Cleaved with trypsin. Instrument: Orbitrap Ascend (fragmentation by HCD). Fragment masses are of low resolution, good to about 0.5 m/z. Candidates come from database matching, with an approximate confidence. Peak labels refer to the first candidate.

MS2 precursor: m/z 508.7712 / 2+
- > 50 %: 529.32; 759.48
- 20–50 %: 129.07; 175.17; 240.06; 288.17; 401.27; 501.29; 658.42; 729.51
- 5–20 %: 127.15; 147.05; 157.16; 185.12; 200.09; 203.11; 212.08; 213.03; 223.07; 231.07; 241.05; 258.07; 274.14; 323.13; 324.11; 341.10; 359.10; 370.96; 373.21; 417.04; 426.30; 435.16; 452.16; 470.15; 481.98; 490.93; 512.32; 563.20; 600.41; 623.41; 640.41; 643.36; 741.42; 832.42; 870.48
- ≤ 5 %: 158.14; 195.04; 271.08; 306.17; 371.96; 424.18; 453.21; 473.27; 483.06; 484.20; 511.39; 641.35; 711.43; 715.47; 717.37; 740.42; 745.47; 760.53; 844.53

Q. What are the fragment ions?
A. 175.17 (y1); 288.17 (y2); 401.27 (y3); 529.32 (y4); 658.42 (y5); 759.48 (y6); 258.07 (b2); 359.10 (b3); 157.16 (y1-H2O); 512.32 (y4-NH3); 640.41 (y5-H2O); 741.42 (y6-H2O); 870.48 (y7-NH3); 240.06 (b2-H2O); 341.10 (b3-H2O); 470.15 (b4-H2O); 711.43 (b6-H2O); 760.53 (y6 iso1)

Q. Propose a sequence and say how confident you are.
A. EQTEQILR
ID confidence: 90%
Not ruled out: AESEIQAIR [5%]
Another sequence also explains some of the peaks.